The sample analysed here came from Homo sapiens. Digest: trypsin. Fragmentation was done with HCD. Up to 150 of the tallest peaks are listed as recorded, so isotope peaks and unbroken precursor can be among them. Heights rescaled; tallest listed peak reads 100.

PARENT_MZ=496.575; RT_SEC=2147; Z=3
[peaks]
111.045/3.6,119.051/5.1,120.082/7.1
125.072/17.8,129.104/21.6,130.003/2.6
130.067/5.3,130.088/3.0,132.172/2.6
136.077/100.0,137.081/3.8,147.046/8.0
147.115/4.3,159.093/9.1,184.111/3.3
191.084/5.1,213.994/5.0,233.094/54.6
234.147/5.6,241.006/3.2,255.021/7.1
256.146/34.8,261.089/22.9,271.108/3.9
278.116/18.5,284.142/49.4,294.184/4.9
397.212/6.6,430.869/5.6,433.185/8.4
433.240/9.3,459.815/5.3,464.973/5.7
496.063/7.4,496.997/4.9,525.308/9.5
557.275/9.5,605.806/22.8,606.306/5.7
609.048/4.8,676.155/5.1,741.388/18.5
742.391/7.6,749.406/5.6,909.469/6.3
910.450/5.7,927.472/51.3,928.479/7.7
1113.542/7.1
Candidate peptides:
  YNPWWTDKYSK [99%]
Elemental formula: C72H94N16O19
Calculated monoisotopic mass: 1486.6881 Da
Bond coverage: 8 of 10
Protein: Protein SHQ1 homolog (SHQ1, Q6PI26)
Position in protein: 215-225
Organism: Homo sapiens
Neutral mass: 1486.703 Da
Residues whose order the peaks leave open: Y1-N2, T6-D7
Identified fragments: y1-H2O (129.104), y1-NH3 (130.088), Y immonium (136.077), Y immonium isotope (137.081), y1 (147.115), W immonium (159.093), y2 (234.147), int PW-CO (256.146), b2-NH3 (261.089), b2 (278.116), int PW (284.142), y3 (397.212), y4 (525.308), y8++ (557.275), y9++ (605.806), y9++ isotope (606.306), y6 (741.388), y6 isotope (742.391), y7-H2O (909.469), y7-NH3 (910.450), y7 (927.472), y7 isotope (928.479), y8 (1113.542)